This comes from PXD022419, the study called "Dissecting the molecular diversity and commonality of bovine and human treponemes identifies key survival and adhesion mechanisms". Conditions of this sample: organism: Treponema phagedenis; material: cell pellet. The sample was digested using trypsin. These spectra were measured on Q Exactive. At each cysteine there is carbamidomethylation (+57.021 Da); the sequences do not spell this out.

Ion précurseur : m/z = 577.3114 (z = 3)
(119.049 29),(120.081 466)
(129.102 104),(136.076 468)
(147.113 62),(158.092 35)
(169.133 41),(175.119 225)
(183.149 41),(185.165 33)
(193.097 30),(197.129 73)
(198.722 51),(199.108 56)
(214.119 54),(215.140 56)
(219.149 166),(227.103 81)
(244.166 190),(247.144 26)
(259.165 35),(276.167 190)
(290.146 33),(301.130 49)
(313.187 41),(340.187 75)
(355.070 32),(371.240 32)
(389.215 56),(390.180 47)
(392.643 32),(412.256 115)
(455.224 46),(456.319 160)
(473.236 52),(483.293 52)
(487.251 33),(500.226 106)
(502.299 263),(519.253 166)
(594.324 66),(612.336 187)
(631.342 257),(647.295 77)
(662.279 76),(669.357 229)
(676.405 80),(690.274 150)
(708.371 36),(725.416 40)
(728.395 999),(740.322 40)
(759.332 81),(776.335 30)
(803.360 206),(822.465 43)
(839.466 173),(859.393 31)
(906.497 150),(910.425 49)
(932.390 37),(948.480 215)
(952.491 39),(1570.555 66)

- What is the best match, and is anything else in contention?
  KDQTPVIGYPELVDR
Estimated confidence: 0.99

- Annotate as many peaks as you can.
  {"y(1) +R": 175.119, "y(2) +D": 290.146, "y(3) +V": 389.215, "y(4) +L": 502.299, "y(5) +E": 631.342, "y(6) +P": 728.395, "y(8) +GY": 948.480, "b(4)": 473.236, "b(6) +PV": 669.357, "b(8) +IG": 839.466, "y(1)-17": 158.092, "b(2)-17": 227.103, "b(4)-18": 455.224, "int. PV-28": 169.133, "int. PV": 197.129, "int. TP": 199.108, "int. PEL": 340.187, "imm(Y)": 136.076}
Probably co-isolated: HYAQFESSFLGADTR (3+), giving y(2) 276.167, b(2) 301.130, b(4) 500.226, y(5) 519.253, b(5) 647.295, b(6) 776.335